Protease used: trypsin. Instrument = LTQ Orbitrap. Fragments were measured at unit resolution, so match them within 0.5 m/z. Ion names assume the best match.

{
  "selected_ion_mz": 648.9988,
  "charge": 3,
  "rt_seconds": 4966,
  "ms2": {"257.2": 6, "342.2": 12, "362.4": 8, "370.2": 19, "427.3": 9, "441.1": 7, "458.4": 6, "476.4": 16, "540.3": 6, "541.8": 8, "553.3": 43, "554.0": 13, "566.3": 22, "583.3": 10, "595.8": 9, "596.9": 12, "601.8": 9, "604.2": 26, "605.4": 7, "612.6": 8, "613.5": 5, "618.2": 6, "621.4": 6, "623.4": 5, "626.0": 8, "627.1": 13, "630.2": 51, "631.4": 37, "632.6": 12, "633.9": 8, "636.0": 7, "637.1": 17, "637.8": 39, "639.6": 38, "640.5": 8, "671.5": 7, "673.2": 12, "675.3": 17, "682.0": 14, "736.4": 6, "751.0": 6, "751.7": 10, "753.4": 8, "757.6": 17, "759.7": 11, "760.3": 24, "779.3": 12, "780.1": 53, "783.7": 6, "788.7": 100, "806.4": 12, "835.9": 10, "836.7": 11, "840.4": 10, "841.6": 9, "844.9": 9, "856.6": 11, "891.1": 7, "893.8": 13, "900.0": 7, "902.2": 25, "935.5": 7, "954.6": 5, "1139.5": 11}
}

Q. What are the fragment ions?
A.
362.4: y3+ +SQK
476.4: y4+ +N
604.2: y5+ +Q
675.3: y6+ +A
806.4: y7+ +M
935.5: y8+ +E
553.3: y10++ +GL
596.9: y11++ +S
682.0: y13++ +AV
760.3: y15++ +GV
788.7: y16++ +G
844.9: y17++ +L
902.2: y18++ +N
370.2: b4+
427.3: b5+ +G
583.3: b7+ +GV
753.4: b9+ +AV
840.4: b10+ +S
1139.5: b13+ +GLE
636.0: b14++ +M
671.5: b15++ +A
900.0: b19++
751.0: y15-H2O++
566.3: b7-NH3+
736.4: b9-NH3+
783.7: b17-H2O++
891.1: b19-H2O++
835.9: b18++ or y17-H2O++

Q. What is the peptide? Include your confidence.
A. AANLGGVAVSGLEMAQNSQK
Confidence: 0.99